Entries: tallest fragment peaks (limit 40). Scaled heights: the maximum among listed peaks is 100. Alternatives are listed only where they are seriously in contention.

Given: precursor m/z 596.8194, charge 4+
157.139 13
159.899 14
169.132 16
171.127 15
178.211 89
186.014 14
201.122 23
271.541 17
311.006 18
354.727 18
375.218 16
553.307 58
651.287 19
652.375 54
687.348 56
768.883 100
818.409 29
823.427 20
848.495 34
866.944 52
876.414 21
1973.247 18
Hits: {"RLPADVPVYGLERVEGSIEER": "highly likely, 90%"}
Formula: C104H170N30O34 | Theoretical neutral mass: 2383.2496 Da | Cleavages seen: 5 of 20 | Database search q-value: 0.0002 | Observed mass: 2383.248 Da | Order not fixed by the main ion series: R1-D5, G10-R21
Identified fragments: 201.122 = int. SI, 375.218 = b7++, 553.307 = b5, 652.375 = b6, 687.348 = y12++, 768.883 = y13++, 818.409 = y14++, 848.495 = b8, 866.944 = y15++

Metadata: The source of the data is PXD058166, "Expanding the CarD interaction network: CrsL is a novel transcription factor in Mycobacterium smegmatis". The biological source of the sample is Mycolicibacterium smegmatis. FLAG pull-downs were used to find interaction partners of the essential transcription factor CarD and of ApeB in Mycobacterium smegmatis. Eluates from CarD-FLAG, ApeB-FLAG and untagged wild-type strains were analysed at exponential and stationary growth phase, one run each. Recorded for this sample: material: cells; genotype: wild type (untagged); time: stationary phase (24 h); medium: Middlebrook 7H9 with 0.2% glycerol and 0.05% Tween 80; extract: anti-FLAG immunoprecipitation eluate. Protease for the digest: trypsin. How were the spectra acquired? On Orbitrap Fusion Lumos, using HCD.